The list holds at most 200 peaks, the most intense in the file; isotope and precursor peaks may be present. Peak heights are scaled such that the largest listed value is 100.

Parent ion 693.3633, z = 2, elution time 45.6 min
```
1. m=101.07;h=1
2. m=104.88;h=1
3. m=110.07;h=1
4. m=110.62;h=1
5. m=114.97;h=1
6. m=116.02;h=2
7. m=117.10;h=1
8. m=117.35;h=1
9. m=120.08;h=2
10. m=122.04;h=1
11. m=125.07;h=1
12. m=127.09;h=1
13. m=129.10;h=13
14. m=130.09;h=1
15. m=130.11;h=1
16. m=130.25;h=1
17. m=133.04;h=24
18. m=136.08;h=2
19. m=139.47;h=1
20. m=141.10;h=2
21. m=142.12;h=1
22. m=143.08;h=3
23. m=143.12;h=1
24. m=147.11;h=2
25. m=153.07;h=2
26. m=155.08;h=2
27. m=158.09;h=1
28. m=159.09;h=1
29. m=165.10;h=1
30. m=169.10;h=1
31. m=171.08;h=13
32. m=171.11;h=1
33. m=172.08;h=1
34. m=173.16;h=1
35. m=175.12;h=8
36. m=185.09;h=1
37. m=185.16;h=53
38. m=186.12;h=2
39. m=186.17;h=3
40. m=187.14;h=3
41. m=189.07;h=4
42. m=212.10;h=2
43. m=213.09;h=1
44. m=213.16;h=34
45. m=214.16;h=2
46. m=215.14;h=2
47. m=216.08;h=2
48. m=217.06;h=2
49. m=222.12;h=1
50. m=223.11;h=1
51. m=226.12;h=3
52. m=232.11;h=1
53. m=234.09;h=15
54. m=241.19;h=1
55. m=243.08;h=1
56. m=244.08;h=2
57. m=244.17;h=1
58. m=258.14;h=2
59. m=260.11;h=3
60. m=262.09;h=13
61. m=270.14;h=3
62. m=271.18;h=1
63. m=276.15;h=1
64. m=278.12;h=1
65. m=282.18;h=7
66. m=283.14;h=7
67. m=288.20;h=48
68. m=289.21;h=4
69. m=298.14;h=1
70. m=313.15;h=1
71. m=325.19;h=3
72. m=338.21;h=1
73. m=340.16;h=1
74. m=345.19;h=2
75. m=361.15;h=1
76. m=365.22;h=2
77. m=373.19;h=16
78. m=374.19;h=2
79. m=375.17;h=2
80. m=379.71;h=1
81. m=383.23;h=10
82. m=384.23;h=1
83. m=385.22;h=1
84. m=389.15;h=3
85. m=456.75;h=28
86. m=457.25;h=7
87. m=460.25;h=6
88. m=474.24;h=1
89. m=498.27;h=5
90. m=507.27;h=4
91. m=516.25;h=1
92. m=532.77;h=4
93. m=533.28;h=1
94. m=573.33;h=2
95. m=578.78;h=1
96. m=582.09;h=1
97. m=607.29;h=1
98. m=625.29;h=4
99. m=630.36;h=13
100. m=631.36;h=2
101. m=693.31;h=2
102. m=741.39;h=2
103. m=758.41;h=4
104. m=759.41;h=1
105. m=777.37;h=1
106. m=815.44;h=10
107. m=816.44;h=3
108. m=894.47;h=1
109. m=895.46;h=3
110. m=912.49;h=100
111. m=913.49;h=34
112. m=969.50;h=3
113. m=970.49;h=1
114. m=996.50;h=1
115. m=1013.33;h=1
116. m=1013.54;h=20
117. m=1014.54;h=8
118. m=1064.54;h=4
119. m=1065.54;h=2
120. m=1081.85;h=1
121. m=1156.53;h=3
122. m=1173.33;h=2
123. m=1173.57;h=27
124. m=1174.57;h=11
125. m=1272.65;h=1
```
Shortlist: {"IVC[+57.0215]TPGQGLGDLR": 0.99}
Modifications: carbamidomethylation on C3 | Monoisotopic mass: 1384.7133 Da | Precursor error: -0.9 ppm | Explained intensity: 77% | Bonds covered: 10 of 12 | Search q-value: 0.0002 | Species: Mus musculus | Stretches of unproven order: I1-V2, G10-D11
Peak annotations:
y9: 912.49
a2: 185.16
y2: 288.20
y9 iso1: 913.49
b2: 213.16
y9 2+: 456.75
y11: 1173.57
immonium C(cam): 133.04
y10: 1013.54
b3: 373.19
int C[+57.0215]T-CO: 234.09
int C[+57.0215]T: 262.09
y6: 630.36
y11 iso1: 1174.57
y8: 815.44
y10 iso1: 1014.54
y1: 175.12
y9 2+ iso1: 457.25
int PGQ: 283.14
y4: 460.25
y10-H2O 2+: 498.27
y2 iso1: 289.21
y10 2+: 507.27
y7: 758.41
y9-NH3: 895.46
a2 iso1: 186.17
int VC[+57.0215]: 260.11
y8 iso1: 816.44
y5: 573.33
y6 iso1: 631.36
b2 iso1: 214.16
int C[+57.0215]T-H2O: 244.08
b3 iso1: 374.19
y7-NH3: 741.39
a3: 345.19
int PG: 155.08
int VC[+57.0215]T: 361.15
int PG-CO: 127.09
y10-NH3: 996.50
y9-H2O: 894.47
y7 2+: 379.71
int GL-CO: 143.12
int VC[+57.0215]-CO: 232.11
b4: 474.24
y2-NH3: 271.18
y7 iso1: 759.41
int GL: 171.11
int PGQG: 340.16
immonium Q: 101.07
y3-H2O: 385.22
y1-NH3: 158.09

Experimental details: The material is from Mus musculus. Experimental condition: strain: E14 mouse embryonic stem cells; material: cell lysate; genotype: stable expression of human PADI4; extract: cyclic peptide pull-down. Peptides were generated by digestion with trypsin. Recorded with HCD fragmentation (instrument: Q Exactive).